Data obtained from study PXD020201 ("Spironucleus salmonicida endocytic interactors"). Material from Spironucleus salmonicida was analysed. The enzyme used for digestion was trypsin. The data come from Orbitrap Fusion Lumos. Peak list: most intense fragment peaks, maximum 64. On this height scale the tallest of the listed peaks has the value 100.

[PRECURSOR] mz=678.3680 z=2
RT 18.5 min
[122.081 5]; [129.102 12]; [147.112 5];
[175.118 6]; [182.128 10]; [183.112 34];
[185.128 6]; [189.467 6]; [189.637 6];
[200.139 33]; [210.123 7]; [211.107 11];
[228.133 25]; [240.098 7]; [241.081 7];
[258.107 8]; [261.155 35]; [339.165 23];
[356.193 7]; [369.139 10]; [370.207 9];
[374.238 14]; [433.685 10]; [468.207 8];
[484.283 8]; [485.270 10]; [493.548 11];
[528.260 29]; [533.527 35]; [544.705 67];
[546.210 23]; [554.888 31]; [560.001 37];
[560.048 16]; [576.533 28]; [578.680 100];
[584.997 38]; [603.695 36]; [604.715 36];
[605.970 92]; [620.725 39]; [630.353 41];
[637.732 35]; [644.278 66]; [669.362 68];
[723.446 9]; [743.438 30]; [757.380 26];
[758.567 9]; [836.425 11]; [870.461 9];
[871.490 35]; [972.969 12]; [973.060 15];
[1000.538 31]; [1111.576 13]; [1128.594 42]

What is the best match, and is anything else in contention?
  QVQEQIQQLNK | high

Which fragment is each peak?
129.102: y1-H2O | 147.112: y1 | 200.139: a2 | 210.123: b2-H2O | 211.107: b2-NH3 | 228.133: b2 | 261.155: y2 | 339.165: b3-NH3 | 356.193: b3 | 370.207: internal-QIQ | 374.238: y3 | 468.207: b4-NH3 | 484.283: y4-H2O | 485.270: y4-NH3 | 630.353: y5 | 669.362: precursor-H2O++ | 743.438: y6 | 836.425: b7-H2O | 871.490: y7 | 1000.538: y8 | 1111.576: y9-NH3 | 1128.594: y9